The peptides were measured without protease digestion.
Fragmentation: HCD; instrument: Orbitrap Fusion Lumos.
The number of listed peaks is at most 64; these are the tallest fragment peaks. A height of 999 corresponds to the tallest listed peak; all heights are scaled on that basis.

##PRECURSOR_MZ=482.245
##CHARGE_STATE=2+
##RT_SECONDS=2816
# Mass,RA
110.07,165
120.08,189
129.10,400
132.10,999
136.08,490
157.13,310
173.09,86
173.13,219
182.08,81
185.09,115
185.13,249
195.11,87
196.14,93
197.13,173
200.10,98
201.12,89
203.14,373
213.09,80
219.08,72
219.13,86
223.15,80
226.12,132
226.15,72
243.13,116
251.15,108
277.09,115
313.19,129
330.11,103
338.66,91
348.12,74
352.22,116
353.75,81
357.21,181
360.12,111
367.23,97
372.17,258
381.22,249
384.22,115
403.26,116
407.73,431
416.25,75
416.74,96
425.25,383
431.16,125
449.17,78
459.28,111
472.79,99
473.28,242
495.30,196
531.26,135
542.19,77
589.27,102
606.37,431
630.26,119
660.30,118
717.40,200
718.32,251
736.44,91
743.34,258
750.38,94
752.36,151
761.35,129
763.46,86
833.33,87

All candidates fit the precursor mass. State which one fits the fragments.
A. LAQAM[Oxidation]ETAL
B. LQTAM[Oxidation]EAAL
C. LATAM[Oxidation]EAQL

LAQAM[Oxidation]ETAL, choice A.

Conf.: 99%
Marked peaks: 132.10 y1 | 203.14 y2 | 185.13 b2 | 313.19 b3 | 384.22 b4 | 531.26 b5 | 660.30 b6 | 761.35 b7 | 743.34 b7-H2O | 157.13 a2 | 330.11 int(AM[Oxidation]E-H2O) | 348.12 int(AM[Oxidation]E) | 449.17 int(AM[Oxidation]ET)